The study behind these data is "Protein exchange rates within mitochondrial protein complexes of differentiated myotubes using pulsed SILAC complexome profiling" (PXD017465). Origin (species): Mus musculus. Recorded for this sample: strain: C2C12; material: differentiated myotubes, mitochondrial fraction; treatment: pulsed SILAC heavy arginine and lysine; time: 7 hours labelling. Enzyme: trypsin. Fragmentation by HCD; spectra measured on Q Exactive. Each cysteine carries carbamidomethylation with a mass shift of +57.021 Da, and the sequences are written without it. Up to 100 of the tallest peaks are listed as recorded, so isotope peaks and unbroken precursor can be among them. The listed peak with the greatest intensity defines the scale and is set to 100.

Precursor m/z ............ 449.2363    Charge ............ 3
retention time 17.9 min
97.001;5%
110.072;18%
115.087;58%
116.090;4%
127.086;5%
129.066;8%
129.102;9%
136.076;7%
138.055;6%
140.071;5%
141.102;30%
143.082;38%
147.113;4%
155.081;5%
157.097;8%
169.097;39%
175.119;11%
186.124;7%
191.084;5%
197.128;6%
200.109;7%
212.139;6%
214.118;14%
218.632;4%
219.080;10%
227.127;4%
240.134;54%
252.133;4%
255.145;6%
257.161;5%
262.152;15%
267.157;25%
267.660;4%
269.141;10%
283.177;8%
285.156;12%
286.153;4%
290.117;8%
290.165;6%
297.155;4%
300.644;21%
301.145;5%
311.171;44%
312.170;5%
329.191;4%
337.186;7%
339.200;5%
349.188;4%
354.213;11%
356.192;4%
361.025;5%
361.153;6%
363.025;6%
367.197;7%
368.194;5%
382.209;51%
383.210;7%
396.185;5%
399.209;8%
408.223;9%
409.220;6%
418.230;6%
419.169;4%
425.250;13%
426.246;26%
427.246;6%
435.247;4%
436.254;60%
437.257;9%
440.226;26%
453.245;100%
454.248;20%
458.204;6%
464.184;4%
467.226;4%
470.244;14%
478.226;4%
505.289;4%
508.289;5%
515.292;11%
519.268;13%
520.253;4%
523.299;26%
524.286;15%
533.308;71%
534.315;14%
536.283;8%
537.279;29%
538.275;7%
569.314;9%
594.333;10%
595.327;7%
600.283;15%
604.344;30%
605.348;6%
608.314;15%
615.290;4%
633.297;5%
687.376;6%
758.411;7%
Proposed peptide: AAPAAAAAM(ox)APPGPR(+10) (very strong, 99%)
PTMs: oxidation on M9 and a heavy SILAC label on R15
Formula: C51[13C]6H94N14[15N]4O17S
Mass error: +1.7 ppm
Backbone bonds with an ion: 10 of 14
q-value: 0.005
Residues whose order the peaks leave open: A8-M9, G13-R15
Fragment ions: 339.200 = y(3); 436.254 = y(4); 218.632 = y(4)^2; 533.308 = y(5); 267.157 = y(5)^2; 604.344 = y(6); 143.082 = b(2); 240.134 = b(3); 311.171 = b(4); 382.209 = b(5); 453.245 = b(6); 524.286 = b(7); 115.087 = a(2); 212.139 = a(3); 283.177 = a(4); 354.213 = a(5); 425.250 = a(6); 127.086 = internal-PG-CO; 141.102 = internal-AP-CO; 155.081 = internal-PG; 169.097 = internal-AP; 191.084 = internal-AM(ox)-CO; 214.118 = internal-AAA; 219.080 = internal-AM(ox); 252.133 = internal-PPG; 285.156 = internal-AAAA; 290.117 = internal-AAM(ox); 349.188 = internal-PPGP; 361.153 = internal-AAAM(ox); 116.090 = a(2) isotope; 267.660 = y(5)^2 isotope; 383.210 = b(5) isotope; 437.257 = y(4) isotope; 454.248 = b(6) isotope; 534.315 = y(5) isotope; 605.348 = y(6) isotope